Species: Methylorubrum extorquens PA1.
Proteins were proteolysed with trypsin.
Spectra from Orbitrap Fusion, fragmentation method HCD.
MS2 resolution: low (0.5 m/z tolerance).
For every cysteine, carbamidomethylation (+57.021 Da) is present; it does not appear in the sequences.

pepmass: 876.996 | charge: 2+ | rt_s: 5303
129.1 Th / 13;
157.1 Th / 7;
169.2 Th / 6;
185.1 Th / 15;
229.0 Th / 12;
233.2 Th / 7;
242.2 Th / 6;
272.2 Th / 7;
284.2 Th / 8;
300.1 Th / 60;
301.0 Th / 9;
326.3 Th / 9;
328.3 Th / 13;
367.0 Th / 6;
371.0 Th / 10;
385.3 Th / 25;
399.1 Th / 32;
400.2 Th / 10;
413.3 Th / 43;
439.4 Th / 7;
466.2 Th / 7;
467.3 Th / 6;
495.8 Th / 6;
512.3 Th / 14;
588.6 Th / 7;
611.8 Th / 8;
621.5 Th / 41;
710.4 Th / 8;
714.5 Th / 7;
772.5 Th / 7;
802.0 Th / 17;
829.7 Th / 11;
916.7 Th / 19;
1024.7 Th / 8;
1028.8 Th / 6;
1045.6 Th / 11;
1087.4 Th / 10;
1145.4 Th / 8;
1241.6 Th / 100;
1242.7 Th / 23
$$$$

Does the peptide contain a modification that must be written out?
No, there is none to report.

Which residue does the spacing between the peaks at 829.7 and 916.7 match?
A difference of 87.0 is observed; it matches serine (S), residue mass 87.0.

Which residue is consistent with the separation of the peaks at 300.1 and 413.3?
The difference is 113.2, which corresponds to leucine or isoleucine (L/I), residue mass 113.1.

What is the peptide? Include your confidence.
1) LDALVPVESGLANLSVR (99%)

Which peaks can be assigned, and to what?
y1-H2O+ at 157.1, b2+ at 229.0, a3+ at 272.2, b3+ at 300.1, a4+ at 385.3, b4+ at 413.3, b5+ at 512.3, y5+ at 588.6, y12++ at 621.5, y7+ at 772.5, y8+ at 829.7, y9+ at 916.7, y10+ at 1045.6, y12+ at 1241.6, y12+ isotope at 1242.7

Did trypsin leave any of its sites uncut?
No missed cleavages.